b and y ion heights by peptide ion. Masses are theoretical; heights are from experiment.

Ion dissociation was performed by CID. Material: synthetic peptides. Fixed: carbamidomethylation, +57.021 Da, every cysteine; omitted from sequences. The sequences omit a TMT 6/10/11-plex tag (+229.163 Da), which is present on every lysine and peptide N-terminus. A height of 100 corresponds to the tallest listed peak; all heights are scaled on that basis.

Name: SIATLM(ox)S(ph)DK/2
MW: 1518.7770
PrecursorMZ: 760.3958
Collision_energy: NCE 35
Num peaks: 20
317.202 11 b1
376.276 100 y1
403.172 2 y4++
430.286 20 b2
459.714 3 y5++
491.303 36 y2
501.323 20 b3
510.238 1 y6++
545.756 3 y7++
602.371 19 b4
658.301 10 y3
715.455 32 b5
805.336 5 y4
862.491 8 b6
918.421 9 y5
1019.468 11 y6
1029.489 3 b7
1090.505 11 y7
1144.516 27 b8
1203.589 5 y8

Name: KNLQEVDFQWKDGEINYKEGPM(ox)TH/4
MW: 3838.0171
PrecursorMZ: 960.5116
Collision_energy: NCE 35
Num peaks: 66
407.781 5 b3++
471.810 10 b4++
501.213 5 y4
522.771 5 y7++
536.332 20 b5++
558.234 10 y5
585.866 12 b6++
587.428 8 b1
604.303 2 y8++
643.379 48 b7++
661.324 5 y9++
687.277 5 y6
702.077 10 b11+++
716.914 18 b8++
717.866 10 y10++
740.419 65 b12+++
759.426 5 b13+++
760.389 5 y15+++
780.943 25 b9++
782.387 10 y11++
803.075 32 y16+++
810.898 22 y12++
814.555 5 b3
840.135 15 b15+++
852.098 20 y17+++
868.412 5 y13++
873.983 10 b10++
878.149 20 b16+++
890.440 5 y18+++
923.463 10 y19+++
932.504 20 b17+++
942.614 8 b4
1009.164 2 y21+++
1044.535 5 y7
1046.858 5 y22+++
1047.041 5 y14++
1051.590 45 b18+++
1052.612 20 b11++
1071.656 5 b5
1084.873 2 y23+++
1094.604 100 b19+++
1110.125 62 b12++
1113.611 52 b20+++
1138.636 2 b13++
1140.080 5 y15++
1145.962 5 b21+++
1170.725 8 b6
1194.974 10 b22+++
1203.157 12 b14++
1204.109 20 y16++
1207.598 48 y8
1228.656 40 b23+++
1259.699 10 b15++
1277.644 12 y17++
1285.752 27 b7
1316.721 10 b16++
1321.641 5 y9
1335.157 2 y18++
1384.691 5 y19++
1398.252 5 b17++
1432.820 2 b8
1434.725 2 y10
1449.213 2 y20++
1560.879 5 b9
1563.767 2 y11
1620.789 5 y12

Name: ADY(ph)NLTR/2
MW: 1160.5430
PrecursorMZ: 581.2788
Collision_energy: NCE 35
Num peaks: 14
175.119 28 y1
276.167 15 y2
301.207 12 b1
373.665 2 y5++
389.251 10 y3
416.234 100 b2
431.179 2 y6++
503.294 17 y4
659.264 7 b3
746.323 69 y5
773.307 42 b4
861.350 21 y6
886.391 45 b5
987.439 47 b6

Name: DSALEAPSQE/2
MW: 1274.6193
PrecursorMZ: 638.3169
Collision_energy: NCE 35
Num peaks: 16
276.119 2 y2
345.197 10 b1
363.151 1 y3
432.229 3 b2
460.204 59 y4
503.266 2 b3
531.241 27 y5
616.350 23 b4
660.284 7 y6
745.393 38 b5
773.368 2 y7
816.430 100 b6
844.405 5 y8
913.483 1 b7
931.437 11 y9
1000.515 3 b8

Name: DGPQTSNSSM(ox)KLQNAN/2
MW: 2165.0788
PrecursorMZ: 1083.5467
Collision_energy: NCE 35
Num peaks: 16
345.197 43 b1
627.330 21 b4
728.378 21 b5
804.409 36 b11++
815.410 21 b6
860.951 50 b12++
911.452 29 y15++
916.541 7 y6
924.980 43 b13++
929.453 14 b7
982.001 43 b14++
1016.485 29 b8
1017.520 100 b15++
1351.684 7 y10
1438.716 14 y11
1821.896 29 y15

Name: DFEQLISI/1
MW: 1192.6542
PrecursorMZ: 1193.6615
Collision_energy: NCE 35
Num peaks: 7
345.197 1 b1
492.266 3 b2
621.308 12 b3
749.367 29 b4
862.451 70 b5
975.535 100 b6
1062.567 31 b7

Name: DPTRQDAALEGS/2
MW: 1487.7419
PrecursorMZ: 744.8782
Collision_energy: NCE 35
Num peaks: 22
292.114 1 y3
345.197 56 b1
405.198 1 y4
442.250 2 b2
471.746 43 b6++
507.264 14 b7++
524.257 4 y10++
543.298 18 b3
547.272 4 y6
572.783 4 y11++
599.325 22 b9++
662.299 10 y7
663.846 100 b10++
692.357 74 b11++
699.399 11 b4
790.358 2 y8
942.484 11 b6
946.459 2 y9
1013.521 1 b7
1084.558 5 b8
1144.559 61 y11
1197.642 4 b9

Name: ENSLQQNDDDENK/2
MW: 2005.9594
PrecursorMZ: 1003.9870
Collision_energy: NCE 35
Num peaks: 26
359.213 15 b1
376.276 18 y1
473.256 17 b2
490.319 33 y2
560.288 24 b3
619.361 98 y3
667.805 1 y9++
673.372 35 b4
734.388 100 y4
767.863 1 y11++
801.430 57 b5
849.415 91 y5
929.489 37 b6
964.442 26 y6
1043.532 17 b7
1078.485 36 y7
1158.559 82 b8
1206.544 11 y8
1273.586 87 b9
1334.602 11 y9
1388.613 73 b10
1447.686 12 y10
1517.655 17 b11
1534.718 15 y11
1631.698 17 b12
1648.761 15 y12

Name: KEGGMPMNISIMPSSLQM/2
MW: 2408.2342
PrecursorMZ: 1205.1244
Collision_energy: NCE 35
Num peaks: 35
391.201 1 y3
478.233 3 y4
565.265 3 y5
587.428 8 b1
662.318 52 y6
708.891 19 b9++
716.471 15 b2
752.407 28 b10++
773.492 5 b3
793.358 35 y7
808.949 44 b11++
830.514 11 b4
874.469 88 b12++
906.442 4 y8
922.995 5 b13++
961.554 47 b5
966.511 11 b14++
993.474 15 y9
1010.028 13 b15++
1058.607 11 b6
1066.570 23 b16++
1106.558 9 y10
1130.599 65 b17++
1189.647 13 b7
1220.601 3 y11
1303.690 23 b8
1351.642 3 y12
1416.774 47 b9
1448.695 16 y13
1503.806 19 b10
1579.735 1 y14
1616.890 53 b11
1693.778 3 y16
1747.931 100 b12
1932.016 1 b14

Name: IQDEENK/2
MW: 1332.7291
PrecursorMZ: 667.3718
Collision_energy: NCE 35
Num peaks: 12
343.254 20 b1
376.276 10 y1
471.313 17 b2
490.319 25 y2
586.340 100 b3
619.361 20 y3
715.382 15 b4
748.404 94 y4
844.425 22 b5
863.431 21 y5
958.468 10 b6
991.489 28 y6

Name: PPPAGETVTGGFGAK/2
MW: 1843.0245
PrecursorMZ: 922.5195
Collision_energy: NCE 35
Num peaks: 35
327.223 3 b1
376.276 49 y1
424.276 3 b2
433.750 3 y7++
447.313 16 y2
483.285 1 y8++
504.334 30 y3
521.328 3 b3
533.808 2 y9++
592.366 17 b4
598.330 1 y10++
649.387 15 b5
651.403 17 y4
662.359 6 y12++
708.424 19 y5
710.885 5 y13++
759.412 50 y14++
765.446 56 y6
778.430 44 b6
866.493 65 y7
879.477 33 b7
965.562 19 y8
978.546 30 b8
1066.609 44 y9
1079.593 19 b9
1136.615 14 b10
1193.636 15 b11
1195.652 11 y10
1252.673 23 y11
1323.711 10 y12
1340.705 18 b12
1397.726 14 b13
1420.763 36 y13
1468.763 25 b14
1517.816 100 y14

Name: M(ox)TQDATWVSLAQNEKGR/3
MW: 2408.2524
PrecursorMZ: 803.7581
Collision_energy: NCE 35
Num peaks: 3
844.968 100 y13++
966.510 25 y15++
1017.034 50 y16++